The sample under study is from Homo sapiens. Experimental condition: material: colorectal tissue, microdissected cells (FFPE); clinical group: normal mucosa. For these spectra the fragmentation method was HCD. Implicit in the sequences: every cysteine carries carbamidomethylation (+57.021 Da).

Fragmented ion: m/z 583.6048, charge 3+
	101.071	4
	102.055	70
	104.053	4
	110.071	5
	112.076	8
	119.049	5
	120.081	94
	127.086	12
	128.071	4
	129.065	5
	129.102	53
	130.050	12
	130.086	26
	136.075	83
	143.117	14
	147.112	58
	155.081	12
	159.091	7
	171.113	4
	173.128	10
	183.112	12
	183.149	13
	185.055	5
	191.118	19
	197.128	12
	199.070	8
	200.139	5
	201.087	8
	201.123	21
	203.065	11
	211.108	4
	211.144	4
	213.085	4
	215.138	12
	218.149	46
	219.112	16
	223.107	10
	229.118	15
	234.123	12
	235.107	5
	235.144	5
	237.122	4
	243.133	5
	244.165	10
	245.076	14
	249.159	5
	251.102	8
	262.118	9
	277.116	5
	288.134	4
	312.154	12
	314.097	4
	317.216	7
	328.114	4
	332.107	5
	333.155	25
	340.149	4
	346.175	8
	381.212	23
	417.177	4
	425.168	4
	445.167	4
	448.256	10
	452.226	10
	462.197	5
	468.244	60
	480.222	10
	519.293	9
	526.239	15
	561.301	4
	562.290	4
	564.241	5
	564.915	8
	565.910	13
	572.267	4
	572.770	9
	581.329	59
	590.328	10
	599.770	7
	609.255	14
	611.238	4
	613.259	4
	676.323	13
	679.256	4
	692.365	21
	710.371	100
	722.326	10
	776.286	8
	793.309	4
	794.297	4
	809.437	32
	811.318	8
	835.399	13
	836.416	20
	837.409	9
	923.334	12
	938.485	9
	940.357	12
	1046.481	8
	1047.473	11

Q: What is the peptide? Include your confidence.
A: FANFESDEVELSYAK
Probability correct: 99%

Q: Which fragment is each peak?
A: Imm-E = 102.055, Imm-F = 120.081, y1-H2O = 129.102, y1-NH3 = 130.086, Imm-Y = 136.075, y1 = 147.112, internal SD-H2O = 185.055, a2 = 191.118, y2-H2O = 200.139, y2-NH3 = 201.123, internal SD = 203.065, internal EV-H2O = 211.108, internal EL-CO = 215.138, y2 = 218.149, b2 = 219.112, internal SY-CO = 223.107, internal EV = 229.118, internal NF-CO = 234.123, internal YA = 235.107, internal EL = 243.133, internal DE = 245.076, internal SY = 251.102, internal NF = 262.118, internal FE = 277.116, internal ESD-H2O = 314.097, internal ESD = 332.107, b3 = 333.155, y3 = 381.212, a4 = 452.226, internal ANFE = 462.197, y4 = 468.244, b4 = 480.222, y5 = 581.329, y6-H2O = 692.365, y6 = 710.371, b7-H2O = 793.309, b7-NH3 = 794.297, y7 = 809.437, b7 = 811.318, b8-NH3 = 923.334, y8 = 938.485, b8 = 940.357

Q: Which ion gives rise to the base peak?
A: The ion observed at m/z 710.371 is y6. It represents the last 6 residues (ELSYAK), charge 1+.

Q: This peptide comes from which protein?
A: Heterogeneous nuclear ribonucleoprotein U (HNRNPU, Q00839), residues 409 to 423.

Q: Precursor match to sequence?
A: A theoretical m/z of 583.6053 puts the error at -0.9 ppm.